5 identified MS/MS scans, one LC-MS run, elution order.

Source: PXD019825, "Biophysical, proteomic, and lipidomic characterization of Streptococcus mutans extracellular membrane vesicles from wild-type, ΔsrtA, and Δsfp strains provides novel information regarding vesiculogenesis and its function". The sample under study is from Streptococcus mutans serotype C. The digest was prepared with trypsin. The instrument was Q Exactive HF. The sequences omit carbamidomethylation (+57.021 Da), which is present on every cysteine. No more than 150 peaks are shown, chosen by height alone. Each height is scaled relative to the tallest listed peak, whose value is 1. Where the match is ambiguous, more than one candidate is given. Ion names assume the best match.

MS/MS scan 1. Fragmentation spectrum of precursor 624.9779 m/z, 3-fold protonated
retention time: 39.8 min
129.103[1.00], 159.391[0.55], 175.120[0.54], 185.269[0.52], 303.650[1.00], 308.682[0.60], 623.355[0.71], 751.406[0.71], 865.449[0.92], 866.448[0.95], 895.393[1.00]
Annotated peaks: {"175.120": "y1", "623.355": "y5", "751.406": "y7", "865.449": "y8", "895.393": "b10", "866.448": "y8 isotope"}
Possible sequences:
- SAHGSTPEAGINGATYLAR: 0.90
Molecular formula: C79H125N25O28
Precursor neutral mass: 1871.912 Da

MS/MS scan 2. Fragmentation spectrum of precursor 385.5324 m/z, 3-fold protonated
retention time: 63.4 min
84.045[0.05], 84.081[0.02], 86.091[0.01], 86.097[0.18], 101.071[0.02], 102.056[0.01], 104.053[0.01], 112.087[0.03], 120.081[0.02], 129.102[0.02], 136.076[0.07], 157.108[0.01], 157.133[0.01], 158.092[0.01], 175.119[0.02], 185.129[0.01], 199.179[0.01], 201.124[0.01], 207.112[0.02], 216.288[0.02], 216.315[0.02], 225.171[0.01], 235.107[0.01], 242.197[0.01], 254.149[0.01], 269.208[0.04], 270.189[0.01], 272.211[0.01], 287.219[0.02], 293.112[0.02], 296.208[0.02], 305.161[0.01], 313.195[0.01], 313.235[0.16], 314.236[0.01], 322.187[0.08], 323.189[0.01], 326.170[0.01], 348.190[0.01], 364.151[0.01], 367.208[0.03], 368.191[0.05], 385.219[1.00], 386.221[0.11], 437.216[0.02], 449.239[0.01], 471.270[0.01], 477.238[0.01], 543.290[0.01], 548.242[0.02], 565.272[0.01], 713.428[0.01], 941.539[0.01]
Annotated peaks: {"175.119": "y1", "322.187": "y2", "437.216": "y3", "565.272": "y4", "185.129": "b2", "348.190": "b3", "477.238": "b4", "157.108": "y1-H2O", "158.092": "y1-NH3", "305.161": "y2-NH3", "548.242": "y4-NH3", "157.133": "a2", "449.239": "a4", "207.112": "internal AY-CO", "235.107": "internal AY", "293.112": "internal YE", "364.151": "internal AYE", "84.045": "Imm-E-H2O", "86.097": "Imm-L/I", "101.071": "Imm-Q", "102.056": "Imm-E", "112.087": "Imm-R-NH3", "120.081": "Imm-F", "136.076": "Imm-Y", "323.189": "y2 isotope"}
Possible sequences:
- LAYEIQDFR: 0.99
Molecular formula: C53H79N13O16
Precursor neutral mass: 1153.575 Da

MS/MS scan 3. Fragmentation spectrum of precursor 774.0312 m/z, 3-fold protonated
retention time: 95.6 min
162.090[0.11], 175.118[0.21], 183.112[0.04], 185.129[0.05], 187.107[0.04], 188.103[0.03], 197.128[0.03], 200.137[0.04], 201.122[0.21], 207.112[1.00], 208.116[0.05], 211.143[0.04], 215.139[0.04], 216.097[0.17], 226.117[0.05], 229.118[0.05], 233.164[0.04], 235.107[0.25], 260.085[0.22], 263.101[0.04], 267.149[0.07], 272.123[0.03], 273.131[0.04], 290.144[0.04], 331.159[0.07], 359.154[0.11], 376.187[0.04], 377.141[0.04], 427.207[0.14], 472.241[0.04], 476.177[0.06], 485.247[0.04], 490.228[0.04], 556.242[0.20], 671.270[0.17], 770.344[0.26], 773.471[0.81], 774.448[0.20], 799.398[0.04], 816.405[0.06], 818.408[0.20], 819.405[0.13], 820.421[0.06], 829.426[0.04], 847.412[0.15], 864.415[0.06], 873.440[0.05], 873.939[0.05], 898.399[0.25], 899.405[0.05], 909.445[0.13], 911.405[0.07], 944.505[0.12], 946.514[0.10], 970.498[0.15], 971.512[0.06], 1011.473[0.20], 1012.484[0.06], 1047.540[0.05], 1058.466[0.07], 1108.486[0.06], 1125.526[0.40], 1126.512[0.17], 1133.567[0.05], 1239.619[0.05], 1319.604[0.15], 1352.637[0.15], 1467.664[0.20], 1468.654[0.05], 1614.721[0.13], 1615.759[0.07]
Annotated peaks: {"175.118": "y1", "290.144": "y2", "427.207": "y3", "556.242": "y4", "671.270": "y5", "770.344": "y6", "898.399": "y7", "1011.473": "y8", "1125.526": "y9", "1352.637": "y11", "1467.664": "y12", "1614.721": "y13", "864.415": "y14^2", "235.107": "b2", "1108.486": "y9-NH3", "476.177": "b5-H2O", "207.112": "a2", "260.085": "internal SGD", "263.101": "internal FD", "272.123": "internal GDV", "359.154": "internal SGDV", "376.187": "internal LFD", "377.141": "internal FDN", "490.228": "internal LFDN", "208.116": "a2 isotope", "899.405": "y7 isotope", "1012.484": "y8 isotope"}
Possible sequences:
- SFSGDVLFDNINLQVDEHDR: 0.99
Molecular formula: C100H150N28O36
Precursor neutral mass: 2319.072 Da

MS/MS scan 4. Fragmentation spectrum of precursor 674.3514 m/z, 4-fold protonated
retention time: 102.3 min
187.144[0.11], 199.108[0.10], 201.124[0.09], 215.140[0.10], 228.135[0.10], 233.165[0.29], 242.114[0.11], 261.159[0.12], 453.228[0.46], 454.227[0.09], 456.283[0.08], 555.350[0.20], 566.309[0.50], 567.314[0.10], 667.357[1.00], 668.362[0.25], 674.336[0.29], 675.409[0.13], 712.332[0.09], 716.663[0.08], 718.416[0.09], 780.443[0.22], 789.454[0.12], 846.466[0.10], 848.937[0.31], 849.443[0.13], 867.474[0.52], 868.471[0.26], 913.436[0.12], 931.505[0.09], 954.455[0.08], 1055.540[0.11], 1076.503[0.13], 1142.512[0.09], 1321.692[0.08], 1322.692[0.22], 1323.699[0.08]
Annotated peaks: {"453.228": "y3", "566.309": "y4", "667.357": "y5", "780.443": "y6", "867.474": "y7", "1055.540": "y9", "456.283": "b4", "555.350": "b5", "718.416": "b6", "789.454": "b7", "848.937": "b16^2", "187.144": "internal LT-CO", "201.124": "internal SL", "215.140": "internal LT", "233.165": "internal LF-CO", "261.159": "internal LF", "454.227": "y3 isotope", "567.314": "y4 isotope", "668.362": "y5 isotope", "849.443": "b16^2 isotope", "868.471": "y7 isotope"}
Possible sequences:
- KVIDVYAAATQHVDQGMSLTLFMR: 0.90
Molecular formula: C119H192N32O35S2
Precursor neutral mass: 2693.376 Da

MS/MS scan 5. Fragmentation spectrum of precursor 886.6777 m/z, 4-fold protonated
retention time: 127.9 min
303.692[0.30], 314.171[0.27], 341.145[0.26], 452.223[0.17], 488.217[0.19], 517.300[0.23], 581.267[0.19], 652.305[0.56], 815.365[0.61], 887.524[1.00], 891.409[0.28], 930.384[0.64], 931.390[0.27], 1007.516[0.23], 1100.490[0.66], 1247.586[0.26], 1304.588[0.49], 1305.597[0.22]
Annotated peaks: {"452.223": "y3", "581.267": "y4", "652.305": "y5", "815.365": "y6", "930.384": "y7", "1100.490": "y9", "1304.588": "y11", "314.171": "b3", "891.409": "b8", "341.145": "internal PNE", "488.217": "internal PNEF", "931.390": "y7 isotope", "1305.597": "y11 isotope"}
Possible sequences:
- VVDIDADYVCYKVPNEFIVGFGLDYAENYR: 0.90
Molecular formula: C163H235N37O50S
Precursor neutral mass: 3542.682 Da